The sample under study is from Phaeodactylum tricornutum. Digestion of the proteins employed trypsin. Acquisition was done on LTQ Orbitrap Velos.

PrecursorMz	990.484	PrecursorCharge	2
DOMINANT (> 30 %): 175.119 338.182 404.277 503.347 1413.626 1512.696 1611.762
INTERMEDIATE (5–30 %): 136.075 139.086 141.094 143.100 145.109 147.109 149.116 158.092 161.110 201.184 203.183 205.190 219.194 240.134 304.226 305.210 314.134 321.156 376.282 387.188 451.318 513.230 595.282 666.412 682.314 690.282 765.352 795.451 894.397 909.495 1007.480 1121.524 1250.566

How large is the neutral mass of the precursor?
Neutral mass = 2 × (m/z − 1.00728) = 1978.953 Da.

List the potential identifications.
[+304.2054]-VVYENLEM[+15.9949]SQEYR
Chance of being right: 99%
Lower-ranked matches: none close

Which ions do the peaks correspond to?
ion	m/z
b1	404.277
y12-64	1512.696
y2	338.182
b2	503.347
y1	175.119
y11-64	1413.626
intact tag	305.210
y6-64	765.352
a1	376.282
y9-64	1121.524
y4	595.282
y5	682.314
b5	909.495
Imm-Y	136.075
y10-64	1250.566
b3	666.412
y7-64	894.397
y8-64	1007.480
y2-17	321.156
y1-17	158.092
b4	795.451

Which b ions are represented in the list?
b1, b2, b3, b4 and b5.

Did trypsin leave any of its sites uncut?
None present.